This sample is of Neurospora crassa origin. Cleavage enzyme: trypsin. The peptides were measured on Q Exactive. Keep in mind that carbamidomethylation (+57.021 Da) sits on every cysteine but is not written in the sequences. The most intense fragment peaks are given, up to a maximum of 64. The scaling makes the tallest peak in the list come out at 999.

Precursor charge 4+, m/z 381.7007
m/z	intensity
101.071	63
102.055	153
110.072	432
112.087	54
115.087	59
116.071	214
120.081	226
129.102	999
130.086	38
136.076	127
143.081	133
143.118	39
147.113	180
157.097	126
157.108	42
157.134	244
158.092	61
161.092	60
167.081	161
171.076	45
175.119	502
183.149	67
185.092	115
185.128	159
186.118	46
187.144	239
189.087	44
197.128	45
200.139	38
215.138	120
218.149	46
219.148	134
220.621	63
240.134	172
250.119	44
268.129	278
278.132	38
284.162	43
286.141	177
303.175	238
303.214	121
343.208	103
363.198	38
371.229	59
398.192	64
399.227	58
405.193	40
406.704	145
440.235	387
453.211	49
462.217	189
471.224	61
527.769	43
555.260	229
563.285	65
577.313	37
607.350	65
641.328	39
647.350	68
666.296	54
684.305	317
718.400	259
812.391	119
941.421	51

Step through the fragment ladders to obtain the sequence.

Taking the precursor at m/z 381.7007 with its charge of 4+, we get a neutral mass of 1522.774 Da.

y ions: C-terminus first, starting mass water plus a proton (19.018):
y1 175.119: +156.101 = R
y2 303.175: +128.056 = Q
y3 440.235: +137.060 = H
y4 555.260: +115.025 = D
y5 684.305: +129.045 = E
y6 812.391: +128.086 = K
From the final y ion to the full peptide (MH+): 711.39 = an unassigned stretch

b ions: N-terminus first, starting mass one proton (1.007):
b2 185.092: +184.085 = a gap consistent with P + S
b3 286.141: +101.049 = T
b4 399.227: +113.086 = L/I

The complement of y 812.391 lies 313.17 from b 399.227: an unassigned stretch

Sequence with mass gaps: [184.085 Da]TL[313.17 Da]KEDHQR. Each L may be isoleucine.

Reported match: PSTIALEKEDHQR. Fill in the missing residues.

- PS: calculated 184.085, observed 184.085
- ALE: calculated 313.164, observed 313.17
Peptide mass: 1522.774 Da (calculated).

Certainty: 99%
Annotation:
- 101.071: Imm-Q
- 102.055: Imm-E
- 110.072: Imm-H
- 112.087: Imm-R-17
- 157.097: a2
- 157.108: y1-18
- 157.134: internal IA-28
- 158.092: y1-17
- 161.092: internal ST-28
- 167.081: b2-18
- 171.076: internal ST-18
- 175.119: y1
- 185.092: b2
- 185.128: internal IA
- 187.144: internal TI-28
- 189.087: internal ST
- 197.128: internal TI-18
- 215.138: internal TI
- 220.621: y3(2+)
- 268.129: b3-18
- 278.132: y4(2+)
- 286.141: b3
- 303.175: y2
- 371.229: a4
- 398.192: y6-17(2+)
- 399.227: b4
- 406.704: y6(2+)
- 440.235: y3
- 462.217: y7-18(2+)
- 471.224: y7(2+)
- 527.769: y8(2+)
- 555.260: y4
- 563.285: y9(2+)
- 666.296: y5-18
- 684.305: y5
- 812.391: y6